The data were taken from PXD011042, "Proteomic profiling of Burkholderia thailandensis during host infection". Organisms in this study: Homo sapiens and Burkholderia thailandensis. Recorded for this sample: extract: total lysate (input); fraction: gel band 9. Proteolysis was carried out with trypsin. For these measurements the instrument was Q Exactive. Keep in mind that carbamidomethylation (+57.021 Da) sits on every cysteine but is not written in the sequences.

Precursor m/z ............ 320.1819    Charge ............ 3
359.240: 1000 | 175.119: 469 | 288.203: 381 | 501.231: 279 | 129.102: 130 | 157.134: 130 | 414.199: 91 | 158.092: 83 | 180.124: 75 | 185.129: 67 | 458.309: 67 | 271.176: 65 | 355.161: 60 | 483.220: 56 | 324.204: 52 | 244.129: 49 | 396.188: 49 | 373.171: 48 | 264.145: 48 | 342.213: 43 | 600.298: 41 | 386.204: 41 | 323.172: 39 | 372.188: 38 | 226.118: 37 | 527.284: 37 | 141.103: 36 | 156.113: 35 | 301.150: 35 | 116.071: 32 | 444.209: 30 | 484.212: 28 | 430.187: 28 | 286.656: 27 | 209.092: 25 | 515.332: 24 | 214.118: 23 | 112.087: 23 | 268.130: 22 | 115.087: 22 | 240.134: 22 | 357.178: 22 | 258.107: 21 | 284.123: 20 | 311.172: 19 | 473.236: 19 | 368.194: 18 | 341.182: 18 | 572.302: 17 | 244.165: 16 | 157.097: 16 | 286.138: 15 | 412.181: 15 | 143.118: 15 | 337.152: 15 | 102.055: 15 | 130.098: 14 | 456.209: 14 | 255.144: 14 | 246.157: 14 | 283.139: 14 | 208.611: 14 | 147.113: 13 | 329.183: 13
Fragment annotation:
  175.119 y1 +R
  288.203 y2 +L
  359.240 y3 +A
  180.124 y3++
  458.309 y4 +V
  515.332 y5 +G
  244.129 b2 +DK
  373.171 b3 +E
  444.209 b4 +A
  501.231 b5 +G
  600.298 b6 +V
  158.092 y1-NH3
  271.176 y2-NH3
  342.213 y3-NH3
  226.118 b2-H2O
  355.161 b3-H2O
  483.220 b5-H2O
  473.236 a5
  572.302 a6
  129.102 internal GV-CO
  157.097 internal GV
  157.134 internal AL-CO
  185.129 internal AL
  258.107 internal EAG
  311.172 internal KEA-H2O
  329.183 internal KEA
  357.178 internal EAGV
  386.204 internal KEAG
  102.055 immonium E
  112.087 immonium R-NH3
Candidate: DKEAGVALR
Estimated confidence: secure
Elemental formula: C40H71N13O14 | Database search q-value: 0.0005 | Organism: Burkholderia thailandensis